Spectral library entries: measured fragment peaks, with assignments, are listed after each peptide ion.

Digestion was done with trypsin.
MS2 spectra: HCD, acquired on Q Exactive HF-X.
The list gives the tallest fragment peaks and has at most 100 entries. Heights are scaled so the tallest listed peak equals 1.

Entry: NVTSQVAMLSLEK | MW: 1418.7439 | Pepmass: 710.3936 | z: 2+
        mz  Rel. Int. assignment
   101.073       0.09     imm(Q)
   102.057       0.04     imm(E)
   110.073       0.03
   120.083       0.12
   127.088       0.05
   129.104       0.08    y1-H2O+
   130.088       0.05    y1-NH3+
   136.077       0.13
   141.104       0.07
   147.115       0.12        y1+
   155.084       0.04
   169.099       0.11
   171.079       0.03 int. TS-H2O
   171.115       0.04    int. VA
   172.110       0.05
   173.131       0.02 int. VT-CO
   175.122       0.04
   182.095       0.05
   186.126       1.00        a2+
   187.147       0.07
   189.089       0.02    int. TS
   197.131       0.05
   200.106       0.11
   201.126       0.06    int. VT
   204.137       0.02
   214.121       0.44        b2+
   215.143       0.11
   216.101       0.07    int. SQ
   219.153       0.03
   226.085       0.02
   228.137       0.02    int. QV
   243.137       0.03    int. LE
   244.096       0.03
   256.133       0.03
   258.148       0.05    y2-H2O+
   268.170       0.03
   272.163       0.03
   276.160       0.06        y2+
   283.148       0.08
   296.165       0.02
   297.160       0.06    b3-H2O+
   298.140       0.04    b3-NH3+
   299.139       0.03 int. TSQ-H2O
   300.159       0.07
   300.928       0.03
   301.118       0.02
   304.166       0.09
   310.217       0.04
   311.143       0.02
   313.193       0.05
   315.168       0.11        b3+
   317.149       0.05   int. TSQ
   347.234       0.05
   380.206       0.03
   383.199       0.04
   384.192       0.04    b4-H2O+
   389.243       0.05        y3+
   398.212       0.03
   401.209       0.04
   416.217       0.04  int. VTSQ
   453.724       0.07
   476.278       0.17        y4+
   496.287       0.03
   500.787       0.03   y9-H2O++
   512.257       0.03    b5-H2O+
   514.292       0.02
   530.266       0.02        b5+
   589.365       0.10        y5+
   605.298       0.03
   612.321       0.03
   629.334       0.03        b6+
   653.831       0.03
   700.400       0.03
   700.912       0.24
   720.406       0.11        y6+
   779.397       0.07
   791.443       0.30        y7+
   809.392       0.02
   878.449       0.04
   887.551       0.03
   888.550       0.08
   889.548       0.13
   890.524       0.28
   906.442       0.35
   926.481       0.03    b9-H2O+
  1001.552       0.04    y9-NH3+
  1002.579       0.03
  1004.603       0.03
  1005.587       0.03
  1018.576       0.09        y9+
  1092.509       0.07
  1104.634       0.04
  1105.615       0.27       y10+
  1188.646       0.02   y11-H2O+
  1189.630       0.02   y11-NH3+
  1205.609       0.03
  1206.654       0.47       y11+
  1218.730       0.03
  1219.732       0.05
  1315.709       0.02
END
P(correct): 0.90

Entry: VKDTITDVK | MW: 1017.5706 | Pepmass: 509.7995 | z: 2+
        mz  Rel. Int. assignment
   101.073       0.03
   102.057       0.02
   110.073       0.06
   120.082       0.03
   129.068       0.02
   129.104       1.00    y1-H2O+
   130.088       0.10    y1-NH3+
   136.077       0.05
   138.057       0.03
   141.068       0.03
   143.120       0.02
   147.115       0.20        y1+
   157.099       0.03
   159.078       0.03
   159.115       0.06
   167.084       0.02
   168.067       0.02
   169.136       0.03
   173.130       0.02
   175.121       0.06
   183.151       0.03
   187.074       0.02
   187.110       0.03
   187.147       0.21
   196.147       0.02
   197.131       0.03
   199.183       0.06
   201.126       0.03
   204.089       0.02
   215.142       0.04
   216.100       0.02
   217.085       0.02
   226.122       0.02
   227.179       0.03
   228.173       0.12        b2+
   244.133       0.02
   246.185       0.31        y2+
   258.148       0.02
   272.129       0.03
   282.112       0.01
   294.153       0.02
   300.941       0.07
   301.192       0.02
   312.161       0.05 int. DTI-H2O
   325.119       0.03
   330.171       0.04   int. DTI
   335.103       0.05
   340.154       0.07
   343.203       0.05        b3+
   353.113       0.15
   361.119       0.02
   361.209       0.04        y3+
   373.176       0.02
   378.146       0.02
   379.129       0.06
   381.110       0.02
   395.199       0.02
   396.156       0.03
   397.138       0.07
   402.232       0.02
   411.191       0.02
   417.705       0.02
   418.003       0.02
   443.214       0.01
   445.247       0.06
   451.753       0.03   y8-NH3++
   456.189       0.04
   458.771       0.02
   460.265       0.14       y8++
   462.263       0.06        y4+
   489.269       0.02
   491.258       0.03
   492.223       0.03
   500.735       0.02
   501.245       0.04
   528.239       0.03
   546.250       0.03
   557.333       0.02        b5+
   573.276       0.02
   575.347       0.03        y5+
   588.340       0.02
   589.350       0.02
   627.311       0.02
   645.316       0.02
   658.333       0.03
   674.342       0.07
   675.361       0.04
   676.396       0.09        y6+
   692.334       0.02
   719.371       0.02
   736.339       0.01
   759.419       0.02
   773.413       0.10        b7+
   776.372       0.02
   791.423       0.47        y7+
   802.453       0.05
   803.456       0.14
   833.422       0.04
   834.407       0.02
   919.524       0.04        y8+
END
P(correct): 0.99